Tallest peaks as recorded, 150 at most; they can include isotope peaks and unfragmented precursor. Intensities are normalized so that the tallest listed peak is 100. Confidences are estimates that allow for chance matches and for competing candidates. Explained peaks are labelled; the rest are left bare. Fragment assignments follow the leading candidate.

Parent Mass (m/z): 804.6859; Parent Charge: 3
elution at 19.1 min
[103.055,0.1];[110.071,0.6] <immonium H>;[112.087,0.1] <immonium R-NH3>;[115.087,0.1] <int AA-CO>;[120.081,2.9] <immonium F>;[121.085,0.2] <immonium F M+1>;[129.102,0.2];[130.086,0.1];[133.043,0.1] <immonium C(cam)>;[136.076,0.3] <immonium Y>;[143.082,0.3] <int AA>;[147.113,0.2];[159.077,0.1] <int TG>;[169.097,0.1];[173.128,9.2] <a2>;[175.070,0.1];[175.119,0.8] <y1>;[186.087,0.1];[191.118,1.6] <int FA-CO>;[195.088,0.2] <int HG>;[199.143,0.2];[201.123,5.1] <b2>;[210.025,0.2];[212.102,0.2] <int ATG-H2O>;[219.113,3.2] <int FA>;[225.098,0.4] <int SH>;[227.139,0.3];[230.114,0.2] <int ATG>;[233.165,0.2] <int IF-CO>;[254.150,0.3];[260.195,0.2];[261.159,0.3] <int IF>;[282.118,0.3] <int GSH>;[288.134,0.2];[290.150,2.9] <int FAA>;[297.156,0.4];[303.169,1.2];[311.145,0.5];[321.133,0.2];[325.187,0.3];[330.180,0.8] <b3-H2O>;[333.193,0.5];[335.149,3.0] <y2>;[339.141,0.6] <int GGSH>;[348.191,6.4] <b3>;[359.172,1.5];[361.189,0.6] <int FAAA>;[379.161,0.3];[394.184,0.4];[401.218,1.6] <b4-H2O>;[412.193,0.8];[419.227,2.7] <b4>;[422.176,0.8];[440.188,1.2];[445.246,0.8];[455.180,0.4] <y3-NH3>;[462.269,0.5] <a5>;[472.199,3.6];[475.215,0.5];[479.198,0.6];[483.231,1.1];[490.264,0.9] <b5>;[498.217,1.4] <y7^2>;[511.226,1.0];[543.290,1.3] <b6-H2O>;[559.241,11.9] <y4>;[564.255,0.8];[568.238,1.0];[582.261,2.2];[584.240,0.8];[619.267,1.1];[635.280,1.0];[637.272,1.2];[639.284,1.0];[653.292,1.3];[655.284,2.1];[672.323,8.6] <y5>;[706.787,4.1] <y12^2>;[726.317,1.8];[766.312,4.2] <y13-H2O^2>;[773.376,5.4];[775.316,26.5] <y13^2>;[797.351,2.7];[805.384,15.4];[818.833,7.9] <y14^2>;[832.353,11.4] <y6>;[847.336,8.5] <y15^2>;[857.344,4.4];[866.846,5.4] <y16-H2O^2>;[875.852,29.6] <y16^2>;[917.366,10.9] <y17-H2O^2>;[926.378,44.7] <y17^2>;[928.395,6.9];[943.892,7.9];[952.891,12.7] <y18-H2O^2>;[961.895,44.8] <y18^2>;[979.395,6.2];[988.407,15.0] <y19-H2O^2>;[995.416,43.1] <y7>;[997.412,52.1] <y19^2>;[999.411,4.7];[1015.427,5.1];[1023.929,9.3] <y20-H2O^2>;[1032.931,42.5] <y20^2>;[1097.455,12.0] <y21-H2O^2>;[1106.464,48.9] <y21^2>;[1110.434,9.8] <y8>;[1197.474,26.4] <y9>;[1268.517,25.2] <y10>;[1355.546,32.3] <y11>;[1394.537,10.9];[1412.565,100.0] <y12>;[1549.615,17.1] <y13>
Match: SIFAAATGGSHGSASDYC[Carbamidomethyl]LSHC[Carbamidomethyl]R
Conf.: 99%
Also possible: none in contention
PTMs: carbamidomethylation on C18 and carbamidomethylation on C22 | Theoretical neutral mass: 2411.0383 Da | Mass error: -1.0 ppm | Matched intensity: 88% | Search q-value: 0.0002 | Source protein: UspA domain-containing protein (PPAR00522_LOCUS14004, A0A7S0VC41) | Observed mass: 2411.036 Da | Order not shown by the fragments: S1-I2, S20-H21

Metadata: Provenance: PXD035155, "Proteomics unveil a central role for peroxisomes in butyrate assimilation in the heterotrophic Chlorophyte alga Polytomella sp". The sample material stems from Polytomella sp. SAG 198.80. Recorded for this sample: strain: SAG 198.80; material: cells; medium: HBP medium with butyrate (1 gC/L); time: exponential growth phase. The digest was prepared with trypsin. Measured on Q Exactive HF.